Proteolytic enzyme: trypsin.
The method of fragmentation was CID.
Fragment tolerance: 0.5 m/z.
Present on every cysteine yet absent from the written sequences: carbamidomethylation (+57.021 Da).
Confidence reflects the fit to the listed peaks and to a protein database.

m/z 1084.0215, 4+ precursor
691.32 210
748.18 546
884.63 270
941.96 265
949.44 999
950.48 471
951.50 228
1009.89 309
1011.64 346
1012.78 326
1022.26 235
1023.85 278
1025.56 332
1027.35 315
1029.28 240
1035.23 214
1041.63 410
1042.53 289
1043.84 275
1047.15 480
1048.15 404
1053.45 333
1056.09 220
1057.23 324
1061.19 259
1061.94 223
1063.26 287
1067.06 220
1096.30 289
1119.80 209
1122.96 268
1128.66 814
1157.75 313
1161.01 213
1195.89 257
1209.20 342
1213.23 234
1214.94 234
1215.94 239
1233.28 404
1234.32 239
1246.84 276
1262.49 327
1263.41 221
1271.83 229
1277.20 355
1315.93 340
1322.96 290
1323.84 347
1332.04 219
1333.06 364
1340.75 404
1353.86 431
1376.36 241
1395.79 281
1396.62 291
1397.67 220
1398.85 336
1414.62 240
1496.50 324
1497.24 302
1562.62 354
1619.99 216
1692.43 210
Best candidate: HSNALVDVLPPEADSSIMMLTSDQKPDVMYADIGGMDIQK at M+1
Match probability: 55%
Other possibilities: something unlisted, probability 45%
Peak identities:
| m/z | ion |
|---|---|
| 949.44 | b(9) |
| 1128.66 | y(31)^3 |
| 748.18 | y(7) |
| 1047.15 | y(10) |
| 950.48 | b(9)+i |
| 1041.63 | b(29)^3 |
| 1340.75 | b(25)^2 |
| 1048.15 | y(10)+i |
| 1496.50 | b(28)^2 |
| 1157.75 | b(32)^3 |
| 1096.30 | y(30)^3 |
| 1061.19 | b(20)^2 |
| 1029.28 | y(10)-H2O or b(10)-NH3 |
| 1056.09 | y(19)^2 |
| 1692.43 | y(31)^2 |
| 691.32 | y(6) |